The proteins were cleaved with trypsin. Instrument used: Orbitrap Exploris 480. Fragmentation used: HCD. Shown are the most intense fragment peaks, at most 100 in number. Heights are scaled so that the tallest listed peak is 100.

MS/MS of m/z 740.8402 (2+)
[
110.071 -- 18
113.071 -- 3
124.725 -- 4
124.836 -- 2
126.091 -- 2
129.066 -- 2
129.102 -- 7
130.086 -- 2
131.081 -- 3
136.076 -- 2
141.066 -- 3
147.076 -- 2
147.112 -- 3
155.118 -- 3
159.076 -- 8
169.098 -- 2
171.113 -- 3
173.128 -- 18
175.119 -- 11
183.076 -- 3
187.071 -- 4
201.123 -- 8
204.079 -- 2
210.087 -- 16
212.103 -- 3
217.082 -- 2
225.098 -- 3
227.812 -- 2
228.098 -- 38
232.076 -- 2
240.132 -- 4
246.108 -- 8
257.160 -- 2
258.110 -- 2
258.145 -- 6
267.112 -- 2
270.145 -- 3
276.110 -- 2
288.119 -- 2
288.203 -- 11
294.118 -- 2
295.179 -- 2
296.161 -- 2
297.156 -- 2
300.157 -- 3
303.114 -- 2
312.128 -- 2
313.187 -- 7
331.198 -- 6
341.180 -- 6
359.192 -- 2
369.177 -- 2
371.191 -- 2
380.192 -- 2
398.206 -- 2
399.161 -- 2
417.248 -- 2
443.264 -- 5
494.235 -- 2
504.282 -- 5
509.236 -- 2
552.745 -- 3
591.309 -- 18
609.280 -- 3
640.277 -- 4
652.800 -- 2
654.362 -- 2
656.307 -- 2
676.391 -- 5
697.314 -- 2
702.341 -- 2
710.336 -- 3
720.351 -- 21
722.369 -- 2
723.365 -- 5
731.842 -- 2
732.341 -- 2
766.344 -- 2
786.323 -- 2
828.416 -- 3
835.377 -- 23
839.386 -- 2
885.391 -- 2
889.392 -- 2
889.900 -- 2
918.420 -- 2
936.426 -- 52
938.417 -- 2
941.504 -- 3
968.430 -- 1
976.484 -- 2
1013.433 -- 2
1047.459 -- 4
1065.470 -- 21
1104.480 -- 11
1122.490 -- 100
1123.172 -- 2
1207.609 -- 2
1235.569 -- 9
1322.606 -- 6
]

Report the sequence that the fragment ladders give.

The precursor's neutral mass is 1479.666 Da, given m/z 740.8402 and charge 2+.

The y series is read from the C-terminus and starts from water plus a proton (19.018):
y1 175.119: +156.101 = R
y2 288.203: +113.084 = L/I
y3 417.248: +129.045 = E
y4 504.282: +87.034 = S
y5 591.309: +87.027 = S
y6 720.351: +129.042 = E
y7 835.377: +115.026 = D
y8 936.426: +101.049 = T
y9 1065.470: +129.044 = E
y10 1122.490: +57.020 = G
y11 1235.569: +113.079 = L/I
y12 1322.606: +87.037 = S
Step from the final y ion to the whole peptide (MH+): 158.07 = a mass that would fit A + S, or G + T

Take a proton (1.007) as the start and read the b series from the N-terminus:
b2 159.076: +158.069 = a mass that would fit A + S, or G + T
b3 246.108: +87.032 = S
b4 359.192: +113.084 = L/I

Result: <gap 158.069>SLGETDESSELR, incomplete where a mass is shown. Read L as L or I.

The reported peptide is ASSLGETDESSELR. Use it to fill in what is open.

Gap 158.069 -> AS (158.069)
The whole peptide comes to 1479.669 Da, against 1479.666 measured.

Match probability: 99%
Fragment annotation: 131.08 a2, 141.07 b2-H2O, 159.08 b2, 171.11 internal-LG, 173.13 internal-SL-CO, 175.12 y1, 187.07 internal-GE, 201.12 internal-SL, 217.08 internal-TD, 228.10 b3-H2O, 240.13 internal-SLG-H2O, 246.11 b3, 258.15 internal-SLG, 288.12 internal-GET, 288.20 y2, 300.16 internal-LGE, 331.20 a4, 341.18 b4-H2O, 359.19 b4, 398.21 b5-H2O, 417.25 y3, 504.28 y4, 552.75 y10-H2O²⁺, 591.31 y5, 609.28 y11-H2O²⁺, 652.80 y12-H2O²⁺, 702.34 y6-H2O, 720.35 y6, 731.84 precursor-H2O²⁺, 732.34 precursor-H2O²⁺ M+1, 835.38 y7, 918.42 y8-H2O, 936.43 y8, 1047.46 y9-H2O, 1065.47 y9, 1104.48 y10-H2O, 1122.49 y10, 1235.57 y11, 1322.61 y12